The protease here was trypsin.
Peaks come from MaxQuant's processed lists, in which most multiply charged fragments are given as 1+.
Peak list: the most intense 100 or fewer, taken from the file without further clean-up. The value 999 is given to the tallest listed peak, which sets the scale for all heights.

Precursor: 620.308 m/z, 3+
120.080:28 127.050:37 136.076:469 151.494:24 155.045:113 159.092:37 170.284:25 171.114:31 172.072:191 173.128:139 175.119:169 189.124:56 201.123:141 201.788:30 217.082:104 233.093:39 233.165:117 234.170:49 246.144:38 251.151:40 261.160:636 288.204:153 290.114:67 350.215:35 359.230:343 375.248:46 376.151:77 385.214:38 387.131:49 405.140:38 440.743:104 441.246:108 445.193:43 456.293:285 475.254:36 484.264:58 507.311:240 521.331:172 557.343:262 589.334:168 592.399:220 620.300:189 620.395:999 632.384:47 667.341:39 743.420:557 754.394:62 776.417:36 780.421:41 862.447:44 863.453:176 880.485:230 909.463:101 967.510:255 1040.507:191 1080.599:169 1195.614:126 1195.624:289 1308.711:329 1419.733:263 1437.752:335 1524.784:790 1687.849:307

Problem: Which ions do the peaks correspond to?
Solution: 136.08 = imm Y | 155.05 = b2-17 | 159.09 = imm W | 172.07 = b2 | 173.13 = internal LS-28 | 175.12 = y1 | 201.12 = internal LS | 217.08 = internal SE | 288.20 = y2 | 405.14 = b4-17 | 440.74 = y7^2 | 441.25 = y7^2 13C | 445.19 = internal SELD | 456.29 = y4 | 475.25 = y8-18^2 | 484.26 = y8^2 | 557.34 = y5 | 743.42 = y6 | 863.45 = y7-17 | 880.49 = y7 | 967.51 = y8 | 1080.60 = y9 | 1195.62 = y10 | 1308.71 = y11 | 1419.73 = y12-18 | 1437.75 = y12 | 1524.78 = y13 | 1687.85 = y14

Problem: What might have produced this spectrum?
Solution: GNYSELDLSHWTPALR - 99%

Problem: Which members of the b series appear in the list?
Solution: b2.